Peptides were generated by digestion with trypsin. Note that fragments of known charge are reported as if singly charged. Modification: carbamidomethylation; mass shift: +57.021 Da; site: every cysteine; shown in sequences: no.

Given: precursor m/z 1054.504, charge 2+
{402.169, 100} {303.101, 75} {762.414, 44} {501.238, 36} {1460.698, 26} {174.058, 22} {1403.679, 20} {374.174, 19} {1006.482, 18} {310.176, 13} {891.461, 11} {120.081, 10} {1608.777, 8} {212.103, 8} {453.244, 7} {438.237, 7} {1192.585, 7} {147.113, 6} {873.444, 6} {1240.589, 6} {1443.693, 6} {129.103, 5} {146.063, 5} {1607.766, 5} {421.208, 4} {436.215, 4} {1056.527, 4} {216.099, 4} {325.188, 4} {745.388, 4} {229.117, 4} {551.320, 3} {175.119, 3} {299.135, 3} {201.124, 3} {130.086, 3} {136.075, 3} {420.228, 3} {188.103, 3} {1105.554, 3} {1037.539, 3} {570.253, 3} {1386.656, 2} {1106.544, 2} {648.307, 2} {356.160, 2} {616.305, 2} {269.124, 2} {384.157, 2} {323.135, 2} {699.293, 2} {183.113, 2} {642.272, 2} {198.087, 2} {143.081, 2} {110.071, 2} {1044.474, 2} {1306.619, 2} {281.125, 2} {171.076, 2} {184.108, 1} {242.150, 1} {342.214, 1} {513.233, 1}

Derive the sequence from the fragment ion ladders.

With m/z 1054.504 and charge 2+, the precursor has a neutral mass of 2106.993 Da.

y ladder, starting at 19.018 for water plus a proton, read from the C-terminus:
y1 147.113: +128.095 = K
y2 310.176: +163.063 = Y
y3 438.237: +128.061 = Q
y4 551.320: +113.083 = L/I
y6 762.414: +211.094 = maybe N + P; order not shown
y7 891.461: +129.047 = E
y8 1006.482: +115.021 = D
y9 1105.554: +99.072 = V
y10 1192.585: +87.031 = S
y11 1306.619: +114.034 = N
y12 1403.679: +97.060 = P
y13 1460.698: +57.019 = G
y14 1607.766: +147.068 = F
Taking the last y ion from MH+ leaves 500.23 = a gap of unknown composition

The b series is read from the N-terminus and starts from a proton (1.007):
b1 174.058: +173.051 = M with the terminal +42.01
b2 303.101: +129.043 = E
b3 402.169: +99.068 = V
b4 501.238: +99.069 = V
b5 648.307: +147.069 = F

What the steps support is (+42.01)-MEVVFGPNSVDE<211.094>LQYK; they leave the rest open. Mass does not tell L from I, so L stands for either.

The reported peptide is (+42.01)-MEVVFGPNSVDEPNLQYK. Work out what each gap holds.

211.094 = PN (calculated 211.096)
Total: 2106.993 Da calculated, 2106.993 Da from the precursor.

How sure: 0.99
Peak labels: 120.081 is Imm-F, 129.103 is y1-H2O+, 130.086 is y1-NH3+, 136.075 is Imm-Y, 146.063 is a1+, 147.113 is y1+, 174.058 is b1+, 184.108 is PN-CO internal, 201.124 is EV-CO internal, 212.103 is PN internal, 229.117 is EV internal, 242.150 is LQ internal, 269.124 is GPN internal, 281.125 is PNS-H2O internal, 299.135 is PNS internal, 303.101 is b2+, 310.176 is y2+, 325.188 is PNL internal, 356.160 is GPNS internal, 374.174 is a3+, 384.157 is b3-H2O+, 402.169 is b3+, 420.228 is y3-H2O+, 421.208 is y3-NH3+, 438.237 is y3+, 453.244 is PNLQ internal, 501.238 is b4+, 513.233 is PNSVD internal, 551.320 is y4+, 616.305 is PNLQY internal, 642.272 is PNSVDE internal, 648.307 is b5+, 745.388 is y6-NH3+, 762.414 is y6+, 873.444 is y7-H2O+, 891.461 is y7+, 1006.482 is y8+, 1105.554 is y9+, 1106.544 is y9+ 13C, 1192.585 is y10+, 1306.619 is y11+, 1386.656 is y12-NH3+, 1403.679 is y12+, 1460.698 is y13+, 1607.766 is y14+, 1608.777 is y14+ 13C